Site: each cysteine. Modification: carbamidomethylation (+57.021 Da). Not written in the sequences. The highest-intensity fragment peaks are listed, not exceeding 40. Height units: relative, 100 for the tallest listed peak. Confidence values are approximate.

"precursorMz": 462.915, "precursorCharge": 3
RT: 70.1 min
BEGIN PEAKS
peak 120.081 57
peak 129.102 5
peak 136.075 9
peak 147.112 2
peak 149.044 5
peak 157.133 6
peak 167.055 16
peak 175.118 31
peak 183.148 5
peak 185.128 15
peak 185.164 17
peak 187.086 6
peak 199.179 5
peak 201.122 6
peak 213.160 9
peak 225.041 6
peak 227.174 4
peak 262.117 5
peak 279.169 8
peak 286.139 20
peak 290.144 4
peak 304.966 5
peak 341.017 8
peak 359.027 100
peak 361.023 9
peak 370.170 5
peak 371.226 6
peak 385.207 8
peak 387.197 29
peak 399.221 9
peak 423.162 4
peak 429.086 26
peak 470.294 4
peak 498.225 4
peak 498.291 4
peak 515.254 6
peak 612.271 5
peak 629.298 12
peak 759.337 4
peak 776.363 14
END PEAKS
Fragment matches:
175.118  y1
290.144  y2
387.197  y3
515.254  y4
629.298  y5
776.363  y6
213.160  b2
385.207  b4
498.291  b5
370.170  y3-NH3
498.225  y4-NH3
612.271  y5-NH3
759.337  y6-NH3
185.164  a2
470.294  a5
199.179  int. LI-CO
227.174  int. LI
262.117  int. FN
286.139  int. LGD
399.221  int. LGDL
120.081  imm. F
First choice: VLGDLIFNQPDR
ID confidence: secure, 99%
PTMs: none
Elemental formula: C62H99N17O19
Backbone bonds with an ion: 9 of 11
Taxon: Mus musculus
Neutral mass: 1385.723 Da
Order not shown by the fragments: V1-L2, G3-D4

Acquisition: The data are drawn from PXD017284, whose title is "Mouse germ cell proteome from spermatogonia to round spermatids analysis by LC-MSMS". Species: Mus musculus. Sample details: material: male germ cells; fraction: fraction 3. Proteins were digested with trypsin. Peptides were fragmented with HCD and the spectra were recorded on Q Exactive HF.